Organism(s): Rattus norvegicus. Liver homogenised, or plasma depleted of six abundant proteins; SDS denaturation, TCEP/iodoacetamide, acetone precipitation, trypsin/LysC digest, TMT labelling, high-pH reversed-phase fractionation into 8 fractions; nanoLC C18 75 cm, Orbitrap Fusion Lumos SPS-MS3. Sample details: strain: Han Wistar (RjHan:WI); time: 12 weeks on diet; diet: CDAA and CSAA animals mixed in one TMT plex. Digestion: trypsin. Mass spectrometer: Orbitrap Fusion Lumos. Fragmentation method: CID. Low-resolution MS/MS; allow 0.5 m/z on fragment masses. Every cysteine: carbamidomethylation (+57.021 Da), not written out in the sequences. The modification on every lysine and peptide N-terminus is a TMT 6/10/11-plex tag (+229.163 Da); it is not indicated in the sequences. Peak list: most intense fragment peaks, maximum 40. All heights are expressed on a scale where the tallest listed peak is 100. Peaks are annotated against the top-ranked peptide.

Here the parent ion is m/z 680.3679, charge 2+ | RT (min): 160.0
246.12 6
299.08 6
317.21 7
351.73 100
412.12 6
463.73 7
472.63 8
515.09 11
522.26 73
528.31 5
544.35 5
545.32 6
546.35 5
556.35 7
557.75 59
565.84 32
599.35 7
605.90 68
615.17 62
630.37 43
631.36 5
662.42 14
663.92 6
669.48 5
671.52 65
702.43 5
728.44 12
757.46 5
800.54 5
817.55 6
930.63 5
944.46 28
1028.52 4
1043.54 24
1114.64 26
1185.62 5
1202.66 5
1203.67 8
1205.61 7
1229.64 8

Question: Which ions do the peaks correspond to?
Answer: y_2 at 246.12, y_3-H2O at 299.08, y_3 at 317.21, y_5-NH3 at 528.31, y_5 at 545.32, b_3 at 599.35, prec-H2O^2+ at 671.52, b_4 at 728.44, b_6 at 944.46, b_7 at 1043.54, b_8 at 1114.64

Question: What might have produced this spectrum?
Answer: QQIESEVANL
Reliability: 99%
Alternatives: n/a